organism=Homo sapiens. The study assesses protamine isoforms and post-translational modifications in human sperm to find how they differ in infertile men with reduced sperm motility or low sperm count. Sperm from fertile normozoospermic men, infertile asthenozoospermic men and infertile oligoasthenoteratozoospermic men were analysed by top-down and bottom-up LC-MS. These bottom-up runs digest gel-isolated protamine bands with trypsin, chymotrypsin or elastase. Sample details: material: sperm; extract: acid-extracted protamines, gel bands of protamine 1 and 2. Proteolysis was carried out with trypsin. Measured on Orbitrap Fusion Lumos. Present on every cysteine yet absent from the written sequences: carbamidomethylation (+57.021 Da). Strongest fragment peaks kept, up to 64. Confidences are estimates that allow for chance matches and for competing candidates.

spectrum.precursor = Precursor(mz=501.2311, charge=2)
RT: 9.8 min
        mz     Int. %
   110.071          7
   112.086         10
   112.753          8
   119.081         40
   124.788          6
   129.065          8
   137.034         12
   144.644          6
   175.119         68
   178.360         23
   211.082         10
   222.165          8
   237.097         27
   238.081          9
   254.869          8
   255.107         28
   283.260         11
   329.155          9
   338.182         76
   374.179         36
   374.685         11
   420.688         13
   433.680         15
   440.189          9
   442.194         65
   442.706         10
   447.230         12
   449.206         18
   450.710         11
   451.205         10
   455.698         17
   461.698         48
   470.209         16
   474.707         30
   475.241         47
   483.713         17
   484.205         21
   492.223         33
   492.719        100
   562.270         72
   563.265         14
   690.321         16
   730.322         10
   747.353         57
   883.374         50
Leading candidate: TH[Oxidation]GQSHYR
Conf.: 0.75
Other contenders: none in contention
Interpreted peaks: {"imm(H)": 110.071, "imm(R-NH3)": 112.086, "y1": 175.119, "int. H[Oxidation]G": 211.082, "b2-H2O": 237.097, "b2": 255.107, "y2": 338.182, "y6²⁺": 374.179, "b4": 440.189, "y7-NH3²⁺": 442.194, "y7²⁺": 450.710, "y3": 475.241, "parent-H2O²⁺": 492.223, "parent-NH3²⁺": 492.719, "y4": 562.270, "y5": 690.321, "y6-NH3": 730.322, "y6": 747.353, "y7-NH3": 883.374}